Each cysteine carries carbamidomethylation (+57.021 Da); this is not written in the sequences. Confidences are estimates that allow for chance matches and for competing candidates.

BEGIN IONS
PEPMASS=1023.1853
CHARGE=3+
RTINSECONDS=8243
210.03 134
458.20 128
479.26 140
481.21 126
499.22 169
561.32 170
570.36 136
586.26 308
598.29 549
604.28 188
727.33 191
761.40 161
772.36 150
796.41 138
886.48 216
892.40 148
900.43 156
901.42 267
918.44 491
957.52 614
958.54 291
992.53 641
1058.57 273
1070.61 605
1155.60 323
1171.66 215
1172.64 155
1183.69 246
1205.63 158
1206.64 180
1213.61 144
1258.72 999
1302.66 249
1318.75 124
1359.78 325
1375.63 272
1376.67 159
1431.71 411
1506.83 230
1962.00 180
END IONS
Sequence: GATCTISNIGSAGGQWFTPVINHPEVAILG, toss-up, 60%
What each peak is: 1258.72 -> y_12 | 1359.78 -> y_13 | 1506.83 -> y_14 | 604.28 -> b_6 | 918.44 -> b_9 | 1375.63 -> b_15 | 586.26 -> b_6-H2O | 900.43 -> b_9-H2O | 901.42 -> b_9-NH3 | 1431.71 -> b_28-NH3^2 | 561.32 -> int(PVINH)

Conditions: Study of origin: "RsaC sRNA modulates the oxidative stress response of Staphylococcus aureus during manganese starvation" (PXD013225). The sample was prepared from Staphylococcus aureus. Experimental condition: material: cytoplasmic proteins; method: label-free nanoLC-MS/MS. Enzyme: trypsin.